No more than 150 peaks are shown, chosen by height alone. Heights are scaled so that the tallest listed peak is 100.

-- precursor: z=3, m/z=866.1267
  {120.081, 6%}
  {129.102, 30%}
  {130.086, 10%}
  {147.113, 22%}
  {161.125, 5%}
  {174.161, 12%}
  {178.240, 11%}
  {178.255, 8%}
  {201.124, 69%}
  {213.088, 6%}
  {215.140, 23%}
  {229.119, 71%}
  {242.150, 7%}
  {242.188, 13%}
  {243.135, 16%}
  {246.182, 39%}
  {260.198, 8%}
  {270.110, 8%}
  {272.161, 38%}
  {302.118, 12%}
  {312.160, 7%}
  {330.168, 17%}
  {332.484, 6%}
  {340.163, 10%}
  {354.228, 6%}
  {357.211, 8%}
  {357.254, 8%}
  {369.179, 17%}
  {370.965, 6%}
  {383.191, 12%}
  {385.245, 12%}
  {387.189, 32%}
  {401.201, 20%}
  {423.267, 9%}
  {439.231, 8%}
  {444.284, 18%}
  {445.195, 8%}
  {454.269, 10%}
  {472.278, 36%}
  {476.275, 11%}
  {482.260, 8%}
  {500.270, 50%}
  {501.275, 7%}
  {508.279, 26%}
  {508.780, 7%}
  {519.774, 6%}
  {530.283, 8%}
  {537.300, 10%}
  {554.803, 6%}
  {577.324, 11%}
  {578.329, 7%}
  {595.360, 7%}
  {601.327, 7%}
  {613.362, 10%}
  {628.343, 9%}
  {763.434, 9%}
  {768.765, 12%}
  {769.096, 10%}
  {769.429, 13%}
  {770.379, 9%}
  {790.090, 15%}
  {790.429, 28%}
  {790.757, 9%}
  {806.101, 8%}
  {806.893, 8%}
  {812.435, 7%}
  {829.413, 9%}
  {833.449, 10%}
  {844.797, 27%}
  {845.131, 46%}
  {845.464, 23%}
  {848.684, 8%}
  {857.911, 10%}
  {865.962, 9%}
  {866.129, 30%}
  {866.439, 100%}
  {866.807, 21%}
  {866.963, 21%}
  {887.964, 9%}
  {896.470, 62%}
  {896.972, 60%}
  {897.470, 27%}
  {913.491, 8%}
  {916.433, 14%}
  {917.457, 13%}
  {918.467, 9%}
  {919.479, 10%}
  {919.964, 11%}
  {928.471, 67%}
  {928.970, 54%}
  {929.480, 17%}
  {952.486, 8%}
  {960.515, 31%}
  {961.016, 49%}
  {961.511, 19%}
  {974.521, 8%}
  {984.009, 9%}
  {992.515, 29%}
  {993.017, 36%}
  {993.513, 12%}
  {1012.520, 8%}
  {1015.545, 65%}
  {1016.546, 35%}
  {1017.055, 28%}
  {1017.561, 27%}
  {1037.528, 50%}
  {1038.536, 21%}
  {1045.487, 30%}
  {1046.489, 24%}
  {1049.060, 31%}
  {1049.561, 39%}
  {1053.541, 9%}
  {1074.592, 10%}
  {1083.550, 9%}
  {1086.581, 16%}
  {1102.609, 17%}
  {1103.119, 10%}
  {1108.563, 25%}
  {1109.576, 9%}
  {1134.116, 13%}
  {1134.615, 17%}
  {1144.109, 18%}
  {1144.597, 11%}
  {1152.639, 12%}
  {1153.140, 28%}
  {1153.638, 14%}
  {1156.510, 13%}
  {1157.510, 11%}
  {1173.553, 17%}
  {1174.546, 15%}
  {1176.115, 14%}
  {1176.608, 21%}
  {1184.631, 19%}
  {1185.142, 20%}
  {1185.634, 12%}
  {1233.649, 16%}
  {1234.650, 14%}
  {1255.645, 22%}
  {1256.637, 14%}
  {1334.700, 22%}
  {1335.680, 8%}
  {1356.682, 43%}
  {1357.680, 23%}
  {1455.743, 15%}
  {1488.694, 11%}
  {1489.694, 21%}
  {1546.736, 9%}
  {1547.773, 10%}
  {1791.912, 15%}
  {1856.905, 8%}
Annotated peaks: nothing assigned
Candidates, best first: none found

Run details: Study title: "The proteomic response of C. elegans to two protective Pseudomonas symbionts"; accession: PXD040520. Species sampled: Caenorhabditis elegans. The sample: material: whole body; genotype: wild type; treatment: Escherichia coli OP50 (control); time: 12 h post L4 (young adult); medium: peptone-free medium plates. enzyme=trypsin. The fragmentation method was HCD, and the measurements were made on Orbitrap Fusion Lumos.